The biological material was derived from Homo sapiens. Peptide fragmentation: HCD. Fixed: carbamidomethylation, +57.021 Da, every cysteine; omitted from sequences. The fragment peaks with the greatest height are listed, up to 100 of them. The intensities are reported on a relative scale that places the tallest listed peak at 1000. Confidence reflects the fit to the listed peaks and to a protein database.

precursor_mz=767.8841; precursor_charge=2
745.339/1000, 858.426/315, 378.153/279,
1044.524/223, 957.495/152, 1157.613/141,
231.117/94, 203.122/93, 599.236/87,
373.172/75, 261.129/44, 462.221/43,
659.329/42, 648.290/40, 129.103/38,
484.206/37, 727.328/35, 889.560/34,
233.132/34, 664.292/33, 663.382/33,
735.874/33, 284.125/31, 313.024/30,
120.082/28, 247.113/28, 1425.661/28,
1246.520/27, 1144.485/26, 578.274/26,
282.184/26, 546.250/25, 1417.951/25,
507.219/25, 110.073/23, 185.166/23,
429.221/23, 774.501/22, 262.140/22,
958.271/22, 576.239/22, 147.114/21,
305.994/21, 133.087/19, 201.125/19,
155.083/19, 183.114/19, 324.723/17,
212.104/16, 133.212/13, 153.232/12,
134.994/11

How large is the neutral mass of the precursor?
Taking the proton mass 1.00728 off the m/z and then multiplying by 2 gives 1533.754 Da.

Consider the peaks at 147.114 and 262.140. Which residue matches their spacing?
The step is 115.026; aspartate (D) has residue mass 115.027 and matches it.

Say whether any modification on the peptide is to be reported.
Yes; oxidation on M3.

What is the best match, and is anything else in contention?
MVM[+15.9949]LSVIPGEAEDK
Certainty: 85%
Not ruled out: M[+15.9949]VMLSVIPGEAEDK (15%)
These differ only in where the modification sits.

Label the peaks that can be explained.
y(1) +K (147.114), y(2) +D (262.140), y(4) +AE (462.221), y(6) +GE (648.290), y(7) +P (745.339), y(7)^2 (373.172), y(8) +I (858.426), y(9) +V (957.495), y(10) +S (1044.524), y(11) +L (1157.613), b(2) +MV (231.117), b(3) +M[+15.9949] (378.153), b(5) +LS (578.274), y(1)-H2O (129.103), y(7)-H2O (727.328), b(6)-H2O (659.329), a(2) (203.122), internal PG (155.083), internal LS-H2O (183.114), internal LS (201.125), internal M[+15.9949]L-CO (233.132), internal VM[+15.9949] (247.113), internal M[+15.9949]L (261.129), internal PGE (284.125), internal PGEAE (484.206), internal PGEAED (599.236)

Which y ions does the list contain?
y1, y2, y4, y6, y7, y8, y9, y10 and y11.